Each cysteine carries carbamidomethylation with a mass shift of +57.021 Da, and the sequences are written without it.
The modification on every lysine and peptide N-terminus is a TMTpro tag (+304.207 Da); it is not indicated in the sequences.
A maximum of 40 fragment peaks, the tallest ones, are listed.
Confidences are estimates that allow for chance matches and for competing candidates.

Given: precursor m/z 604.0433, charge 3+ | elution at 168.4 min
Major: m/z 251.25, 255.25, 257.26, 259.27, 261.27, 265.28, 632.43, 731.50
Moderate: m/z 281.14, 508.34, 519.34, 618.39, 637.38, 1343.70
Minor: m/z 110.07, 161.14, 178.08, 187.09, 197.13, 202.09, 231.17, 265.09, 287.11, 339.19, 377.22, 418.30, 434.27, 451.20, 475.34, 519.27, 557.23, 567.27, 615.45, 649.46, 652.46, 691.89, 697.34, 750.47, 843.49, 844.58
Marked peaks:
m/z 508.34: y2
m/z 637.38: y3
m/z 750.47: y4
m/z 418.30: b1
m/z 519.34: b2
m/z 632.43: b3
m/z 731.50: b4
m/z 844.58: b5
Best candidate: LTLVISELEGK
Posterior probability: 99%
PTMs: only the fixed ones; Precursor mass error: -1.5 ppm; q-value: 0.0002; Order not fixed by the main ion series: S6-E7, G10-K11

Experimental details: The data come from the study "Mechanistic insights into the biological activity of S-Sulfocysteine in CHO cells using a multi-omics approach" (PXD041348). Taxon: Cricetulus griseus. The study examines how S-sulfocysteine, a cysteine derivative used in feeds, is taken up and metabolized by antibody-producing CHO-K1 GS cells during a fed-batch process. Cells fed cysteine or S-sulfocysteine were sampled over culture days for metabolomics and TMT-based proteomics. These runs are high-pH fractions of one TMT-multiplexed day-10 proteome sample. Experimental condition: run type: fraction series; strain: CHO-K1 GS; material: cells; extract: tryptic peptides, high pH reversed-phase fraction; fraction: fraction 3. Enzyme: trypsin. The experiment used timsTOF Pro as its mass spectrometer.